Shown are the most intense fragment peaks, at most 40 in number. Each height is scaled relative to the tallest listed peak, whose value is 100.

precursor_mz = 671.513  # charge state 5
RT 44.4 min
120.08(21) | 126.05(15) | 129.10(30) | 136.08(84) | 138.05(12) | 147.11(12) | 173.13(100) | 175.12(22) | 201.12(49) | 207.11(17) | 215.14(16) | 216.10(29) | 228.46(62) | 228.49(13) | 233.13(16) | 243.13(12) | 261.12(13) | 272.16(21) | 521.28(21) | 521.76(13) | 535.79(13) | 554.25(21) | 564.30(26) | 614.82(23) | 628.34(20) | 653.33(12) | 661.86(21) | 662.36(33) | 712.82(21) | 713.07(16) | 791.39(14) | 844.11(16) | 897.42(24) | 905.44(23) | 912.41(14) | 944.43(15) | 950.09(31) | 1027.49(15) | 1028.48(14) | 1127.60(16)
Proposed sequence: SLAAYPYMSHSQHSPYLQSYHNSSAAAQTR
How sure: probable, 90%
Alternative assignments: none
Modifications: none; Calculated mass: 3352.5320 Da; Source protein: Isoform 2 of Homeobox protein DLX-6 (DLX6, P56179-2); Neutral mass: 3352.529 Da; Order not fixed by the main ion series: S1-L2, A4-Y5, P6-M8, S9-Y20, S23-T29
Fragment ions: 136.08 [Y immonium], 173.13 [a2], 175.12 [y1], 201.12 [b2], 272.16 [b3], 521.76 [y10^2+], 791.39 [y8], 897.42 [b8], 905.44 [y9], 950.09 [y25^3+]

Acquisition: Source species: Homo sapiens. Recorded for this sample: strain: HEK-293T; material: nuclear extract; extract: mNeonGreen-Trap immunoprecipitation. The protein sample was treated with trypsin for digestion. Mass spectrometer: Orbitrap Exploris 480. Fragmentation method: HCD.